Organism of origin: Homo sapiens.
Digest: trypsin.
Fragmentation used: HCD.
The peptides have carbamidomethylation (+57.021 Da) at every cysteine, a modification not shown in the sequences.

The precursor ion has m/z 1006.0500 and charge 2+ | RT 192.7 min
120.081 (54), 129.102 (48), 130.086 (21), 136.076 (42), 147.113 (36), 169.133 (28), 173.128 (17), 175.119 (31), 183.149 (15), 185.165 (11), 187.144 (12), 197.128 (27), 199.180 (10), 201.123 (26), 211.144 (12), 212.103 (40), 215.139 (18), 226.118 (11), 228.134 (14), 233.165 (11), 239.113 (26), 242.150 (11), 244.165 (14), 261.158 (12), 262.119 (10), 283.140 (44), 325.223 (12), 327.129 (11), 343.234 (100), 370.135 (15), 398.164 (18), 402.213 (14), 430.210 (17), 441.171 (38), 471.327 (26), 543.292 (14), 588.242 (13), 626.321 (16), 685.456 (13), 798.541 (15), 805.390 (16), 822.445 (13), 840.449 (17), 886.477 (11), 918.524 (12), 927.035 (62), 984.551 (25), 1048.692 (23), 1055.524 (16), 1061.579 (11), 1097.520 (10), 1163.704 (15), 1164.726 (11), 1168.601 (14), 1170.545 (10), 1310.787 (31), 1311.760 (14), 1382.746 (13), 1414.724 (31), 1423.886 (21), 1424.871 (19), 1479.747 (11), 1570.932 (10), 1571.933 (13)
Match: [Carbamyl]-DPNAFLFDHLLTLKPVK (99%)
Modified residues: carbamylation on the N-terminus
Calculated monoisotopic mass: 2010.0938 Da
Mass error: -4.2 ppm
Explained intensity: 47%
Backbone bonds with an ion: 12 of 16
From protein: Eukaryotic translation initiation factor 3 subunit M (EIF3M, Q7L2H7)
Position in protein: 214-230
Neutral mass: 2010.085 Da
Residues the ladder does not order: P2-N3, H9-L10, T12-L13, P15-V16
Fragment matches:
  343.23 y(3)
  927.04 y(16)^2
  120.08 immonium F
  129.10 y(1)-18
  283.14 internal PNA
  441.17 b(4)
  147.11 y(1)
  1310.79 y(11)
  471.33 y(4)
  1048.69 y(9)
  130.09 y(1)-17
  430.21 internal PNAF
  798.54 y(7)
  370.14 b(3)
  1163.70 y(10)
  543.29 internal PNAFL
  1571.93 y(13) iso1
  588.24 b(5)
  685.46 y(6)
  918.52 y(16)-17^2
  325.22 y(3)-18
  1570.93 y(13)